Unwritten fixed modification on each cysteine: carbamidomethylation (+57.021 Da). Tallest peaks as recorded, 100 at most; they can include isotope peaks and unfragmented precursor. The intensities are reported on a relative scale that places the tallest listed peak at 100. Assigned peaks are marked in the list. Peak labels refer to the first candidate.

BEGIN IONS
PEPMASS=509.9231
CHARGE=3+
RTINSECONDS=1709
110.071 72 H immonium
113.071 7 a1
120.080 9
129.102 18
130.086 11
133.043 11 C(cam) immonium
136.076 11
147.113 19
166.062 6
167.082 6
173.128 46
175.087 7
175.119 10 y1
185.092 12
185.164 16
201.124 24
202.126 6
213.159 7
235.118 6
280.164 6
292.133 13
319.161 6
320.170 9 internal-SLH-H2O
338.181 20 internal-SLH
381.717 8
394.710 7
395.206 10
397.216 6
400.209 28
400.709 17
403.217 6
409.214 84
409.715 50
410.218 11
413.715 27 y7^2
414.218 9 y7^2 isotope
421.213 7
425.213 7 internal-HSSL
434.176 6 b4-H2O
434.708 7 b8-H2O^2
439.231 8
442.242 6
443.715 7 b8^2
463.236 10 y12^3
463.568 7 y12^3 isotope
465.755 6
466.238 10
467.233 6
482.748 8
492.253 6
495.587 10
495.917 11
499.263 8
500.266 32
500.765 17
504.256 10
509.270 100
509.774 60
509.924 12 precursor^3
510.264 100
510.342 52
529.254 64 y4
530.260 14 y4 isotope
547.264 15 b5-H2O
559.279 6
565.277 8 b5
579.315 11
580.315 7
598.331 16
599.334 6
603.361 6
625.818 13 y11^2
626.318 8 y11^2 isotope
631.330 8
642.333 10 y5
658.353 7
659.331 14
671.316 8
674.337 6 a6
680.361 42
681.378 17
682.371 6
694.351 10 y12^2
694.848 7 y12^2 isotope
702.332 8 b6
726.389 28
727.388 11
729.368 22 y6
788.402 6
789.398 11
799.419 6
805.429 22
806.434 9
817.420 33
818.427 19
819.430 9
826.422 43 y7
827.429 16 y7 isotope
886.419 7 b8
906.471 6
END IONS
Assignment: [Carbamyl]-PHSSLHPSIPCPR
Probability: 0.90
Other candidates: none
PTMs: carbamylation on the N-terminus
Elemental formula: C65H102N22O19S
Matched intensity: 28%
Bond coverage: 8 of 12
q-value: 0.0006
Protein: Stimulator of interferon genes protein (STING1, Q86WV6)
Residues: 2-14
Residues the ladder does not order: S3-L5, P10-P12

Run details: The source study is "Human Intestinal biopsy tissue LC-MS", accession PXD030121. Organism: Homo sapiens. Protein digestion was performed with trypsin. Acquired on Orbitrap Exploris 480 with HCD.